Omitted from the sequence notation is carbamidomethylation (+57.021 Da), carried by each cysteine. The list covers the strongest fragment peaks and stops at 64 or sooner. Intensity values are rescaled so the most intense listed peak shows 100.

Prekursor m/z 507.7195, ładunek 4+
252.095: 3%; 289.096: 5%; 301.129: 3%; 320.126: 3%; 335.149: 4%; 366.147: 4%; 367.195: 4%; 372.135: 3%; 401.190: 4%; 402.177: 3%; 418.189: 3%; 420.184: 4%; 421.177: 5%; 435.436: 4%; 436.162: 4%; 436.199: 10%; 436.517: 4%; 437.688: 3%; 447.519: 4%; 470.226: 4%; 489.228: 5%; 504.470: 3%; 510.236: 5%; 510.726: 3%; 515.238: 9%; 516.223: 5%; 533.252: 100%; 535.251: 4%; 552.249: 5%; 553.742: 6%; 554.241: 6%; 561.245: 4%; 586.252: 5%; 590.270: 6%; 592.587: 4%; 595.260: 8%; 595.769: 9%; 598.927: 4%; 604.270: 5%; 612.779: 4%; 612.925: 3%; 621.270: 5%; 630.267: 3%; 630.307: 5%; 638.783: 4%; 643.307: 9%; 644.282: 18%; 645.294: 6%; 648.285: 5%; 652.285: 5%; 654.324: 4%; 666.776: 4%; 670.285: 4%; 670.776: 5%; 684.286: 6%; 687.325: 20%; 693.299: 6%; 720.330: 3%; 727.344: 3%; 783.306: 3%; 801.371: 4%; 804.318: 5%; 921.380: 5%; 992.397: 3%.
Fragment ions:
y2 +CR: 335.15
y3 +T: 436.20
y4 +P: 533.25
b3 +SMT: 320.13
b6 +YHY: 783.31
b9^2 +HVS: 553.74
b10^2 +T: 604.27
b11^2 +C: 684.29
y3-18: 418.19
y4-18: 515.24
y4-17: 516.22
y5-18: 643.31
y5-17: 644.28
y6-17: 804.32
y8-17: 992.40
b10-18^2: 595.26
int(CQ): 289.10
int(YH): 301.13
int(TYH): 402.18
b9^2 M+1: 554.24
Candidate sequences:
* SMTYHYHVSTCQPTCR | 99%
Theoretical neutral mass: 2026.8448 Da
Precursor mass error: +2.0 ppm
Cleavages seen: 8 of 15
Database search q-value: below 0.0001
Protein: Mucin-5AC (MUC5AC, P98088)
Residues: 707-722
Taxon: Homo sapiens
Stretches of unproven order: S1-T3, Y4-Y6, H7-S9, C15-R16

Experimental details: The study covers Homo sapiens and Sus scrofa domesticus. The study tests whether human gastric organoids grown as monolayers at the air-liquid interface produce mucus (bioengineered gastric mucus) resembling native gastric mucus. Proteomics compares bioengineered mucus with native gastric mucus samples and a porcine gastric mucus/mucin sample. Digestion: trypsin. What were the spectra measured on? Bruker Daltonics timsTOF series.